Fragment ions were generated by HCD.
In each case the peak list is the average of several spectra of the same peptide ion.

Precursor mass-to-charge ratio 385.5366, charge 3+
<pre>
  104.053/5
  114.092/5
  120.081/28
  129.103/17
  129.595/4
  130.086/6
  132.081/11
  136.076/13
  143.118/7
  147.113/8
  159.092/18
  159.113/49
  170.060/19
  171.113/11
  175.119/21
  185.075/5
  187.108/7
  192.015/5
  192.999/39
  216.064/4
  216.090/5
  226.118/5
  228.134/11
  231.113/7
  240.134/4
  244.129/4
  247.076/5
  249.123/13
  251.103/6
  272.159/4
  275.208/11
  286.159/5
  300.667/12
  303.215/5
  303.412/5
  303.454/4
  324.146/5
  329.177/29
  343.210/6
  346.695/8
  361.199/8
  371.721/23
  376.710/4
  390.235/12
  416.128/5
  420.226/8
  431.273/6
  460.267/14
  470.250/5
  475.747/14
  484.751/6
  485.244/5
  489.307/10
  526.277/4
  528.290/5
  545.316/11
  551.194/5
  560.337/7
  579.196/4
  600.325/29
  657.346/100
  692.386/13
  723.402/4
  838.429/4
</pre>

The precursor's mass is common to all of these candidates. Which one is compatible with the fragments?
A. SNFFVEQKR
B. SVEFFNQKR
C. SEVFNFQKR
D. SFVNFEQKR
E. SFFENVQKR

Choice B (SVEFFNQKR). Count of matched b and y ions: 4 for A, 9 for B, 6 for C, 4 for D and 3 for E.

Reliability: 99%
Peak identities:
159.113	a2
120.081	Imm-F
175.119	y1
475.747	y7-H2O²⁺
692.386	y5
545.316	y4
420.226	y6²⁺
346.695	y5²⁺
187.108	b2
484.751	y7²⁺
431.273	y3
485.244	y7²⁺ 13C
528.290	y4-NH3
303.215	y2